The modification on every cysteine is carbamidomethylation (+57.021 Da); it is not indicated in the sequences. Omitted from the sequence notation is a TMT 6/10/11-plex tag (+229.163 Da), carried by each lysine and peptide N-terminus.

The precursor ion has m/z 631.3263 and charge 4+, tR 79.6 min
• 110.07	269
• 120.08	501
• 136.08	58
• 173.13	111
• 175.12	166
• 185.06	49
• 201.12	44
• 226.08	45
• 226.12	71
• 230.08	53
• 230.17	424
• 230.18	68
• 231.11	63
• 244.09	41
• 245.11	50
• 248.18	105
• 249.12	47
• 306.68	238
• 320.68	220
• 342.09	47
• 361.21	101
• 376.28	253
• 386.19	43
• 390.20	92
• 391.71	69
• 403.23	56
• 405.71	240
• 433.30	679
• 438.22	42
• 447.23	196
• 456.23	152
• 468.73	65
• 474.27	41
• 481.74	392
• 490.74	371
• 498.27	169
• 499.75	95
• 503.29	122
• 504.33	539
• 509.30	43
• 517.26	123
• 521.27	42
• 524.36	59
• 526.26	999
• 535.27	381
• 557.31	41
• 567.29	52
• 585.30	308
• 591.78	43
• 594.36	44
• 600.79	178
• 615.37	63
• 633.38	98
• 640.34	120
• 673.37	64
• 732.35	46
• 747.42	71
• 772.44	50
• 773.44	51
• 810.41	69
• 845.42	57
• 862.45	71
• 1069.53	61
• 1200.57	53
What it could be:
1) MHSPQTSAMLFTVDNEAGK - 99%
Modified residues: only the fixed ones
Chemical formula: C103[13C]8H178N26[15N]2O34S2
Monoisotopic mass: 2521.2711 Da
Matched intensity: 73%
Bond coverage: 14 of 18
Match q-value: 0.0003
Source protein: Alanine--tRNA ligase, cytoplasmic (AARS1, P49588)
Organism: Homo sapiens
Precursor neutral mass: 2521.276 Da
Stretches of unproven order: P4-Q5, L10-V13
Peak identities:
• 110.07	269 immonium H
• 120.08	501 immonium F
• 136.08	58 ?
• 173.13	111 int. TV-CO
• 175.12	166 ?
• 185.06	49 ?
• 201.12	44 int. TV
• 226.08	45 int. NE-H2O
• 226.12	71 int. PQ
• 230.08	53 int. DN
• 230.17	424 tag ion
• 230.18	68 ?
• 231.11	63 int. FT-H2O
• 244.09	41 int. NE
• 245.11	50 ?
• 248.18	105 ?
• 249.12	47 int. FT
• 306.68	238 ?
• 320.68	220 ?
• 342.09	47 ?
• 361.21	101 b1
• 376.28	253 y1
• 386.19	43 ?
• 390.20	92 ?
• 391.71	69 ?
• 403.23	56 ?
• 405.71	240 b5++
• 433.30	679 y2
• 438.22	42 ?
• 447.23	196 b6-H2O++
• 456.23	152 b6++
• 468.73	65 ?
• 474.27	41 ?
• 481.74	392 ?
• 490.74	371 b7-H2O++
• 498.27	169 b2
• 499.75	95 b7++
• 503.29	122 ?
• 504.33	539 y3
• 509.30	43 ?
• 517.26	123 ?
• 521.27	42 ?
• 524.36	59 ?
• 526.26	999 b8-H2O++
• 535.27	381 b8++
• 557.31	41 a3
• 567.29	52 b3-H2O
• 585.30	308 b3
• 591.78	43 b9-H2O++
• 594.36	44 ?
• 600.79	178 b9++
• 615.37	63 y4-H2O
• 633.38	98 y4
• 640.34	120 ?
• 673.37	64 ?
• 732.35	46 ?
• 747.42	71 y5
• 772.44	50 ?
• 773.44	51 ?
• 810.41	69 b5
• 845.42	57 y6-NH3
• 862.45	71 y6
• 1069.53	61 b8
• 1200.57	53 b9

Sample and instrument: organism=Homo sapiens. Sample details: run type: fraction series; material: cells; fraction: 5. Peptides were produced with trypsin as the protease. Fragmentation was carried out by HCD, with Q Exactive HF as the instrument.